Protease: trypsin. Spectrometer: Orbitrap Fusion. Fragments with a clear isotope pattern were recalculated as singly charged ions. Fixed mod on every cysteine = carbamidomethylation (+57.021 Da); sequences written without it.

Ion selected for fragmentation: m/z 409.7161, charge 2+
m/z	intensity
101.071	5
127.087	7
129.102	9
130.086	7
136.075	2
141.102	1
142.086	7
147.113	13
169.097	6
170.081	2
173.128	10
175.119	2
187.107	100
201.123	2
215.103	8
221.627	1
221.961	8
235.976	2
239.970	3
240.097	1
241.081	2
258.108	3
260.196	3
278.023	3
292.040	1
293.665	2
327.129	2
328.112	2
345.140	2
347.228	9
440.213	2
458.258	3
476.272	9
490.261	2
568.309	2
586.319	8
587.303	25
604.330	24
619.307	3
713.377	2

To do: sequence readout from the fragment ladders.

The precursor's neutral mass is 817.418 Da, given m/z 409.7161 and charge 2+.

With water plus a proton (19.018) as the starting point, the y ladder from the C-terminus reads:
y1 147.113: +128.095 = K
y2 260.196: +113.083 = L/I
y3 347.228: +87.032 = S
y4 476.272: +129.044 = E
y5 604.330: +128.058 = Q
Difference between MH+ and the last y ion: 214.09 = a gap consistent with D + V

Combined: [214.09 Da]QESLK. These steps give only the mass of each gap. Each L may be isoleucine.

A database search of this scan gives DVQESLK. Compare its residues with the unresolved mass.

214.09 Da is DV, whose residues add up to 214.095.
Its calculated mass is 817.418 Da, and the precursor gives 817.418.

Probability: 0.99
Peak labels:
y1	147.11
y2	260.20
y3	347.23
y4	476.27
y5	604.33
b2	215.10
y1-H2O	129.10
y1-NH3	130.09
y4-H2O	458.26
y5-H2O	586.32
y5-NH3	587.30
y5-H2O++	293.67
a2	187.11
int. SL-CO	173.13
int. SL	201.12
int. QE-H2O	240.10
int. QE	258.11
int. QES-H2O	327.13
int. QES	345.14
imm(Q)	101.07